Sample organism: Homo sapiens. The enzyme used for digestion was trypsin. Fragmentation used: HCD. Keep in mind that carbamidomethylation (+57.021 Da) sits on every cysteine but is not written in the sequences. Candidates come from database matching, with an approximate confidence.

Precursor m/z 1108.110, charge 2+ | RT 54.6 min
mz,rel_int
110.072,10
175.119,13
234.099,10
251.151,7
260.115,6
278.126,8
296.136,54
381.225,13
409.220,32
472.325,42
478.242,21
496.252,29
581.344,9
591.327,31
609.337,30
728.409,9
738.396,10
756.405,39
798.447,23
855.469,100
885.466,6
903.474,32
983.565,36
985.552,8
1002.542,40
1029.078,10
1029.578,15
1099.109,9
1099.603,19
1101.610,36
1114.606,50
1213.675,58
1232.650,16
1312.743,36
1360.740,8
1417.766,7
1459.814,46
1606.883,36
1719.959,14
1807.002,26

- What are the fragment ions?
  - y1, 175.119
- y4, 472.325
- y7, 798.447
- y8, 855.469
- y9, 983.565
- y10, 1114.606
- y11, 1213.675
- y12, 1312.743
- y13, 1459.814
- y14, 1606.883
- y15, 1719.959
- y16, 1807.002
- y18^2, 1029.078
- b3, 296.136
- b4, 409.220
- b5, 496.252
- b6, 609.337
- b7, 756.405
- b8, 903.474
- b9, 1002.542
- b10, 1101.610
- b11, 1232.650
- b12, 1360.740
- b13, 1417.766
- b3-18, 278.126
- b5-18, 478.242
- b6-18, 591.327
- b7-18, 738.396
- b8-18, 885.466
- a4, 381.225
- a6, 581.344
- a7, 728.409
- parent-18^2, 1099.109
- parent-17^2, 1099.603
- int HL, 251.151
- immonium H, 110.072
- y18^2+i, 1029.578

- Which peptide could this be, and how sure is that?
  {"GTHLSLFFVVMKGPNDALLR": "confident, 99%"}

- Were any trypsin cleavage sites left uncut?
  No cut occurred after K12, so the count is 1.

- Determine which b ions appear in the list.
  b3, b4, b5, b6, b7, b8, b9, b10, b11, b12 and b13.

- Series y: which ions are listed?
  y1, y4, y7, y8, y9, y10, y11, y12, y13, y14, y15, y16 and y18.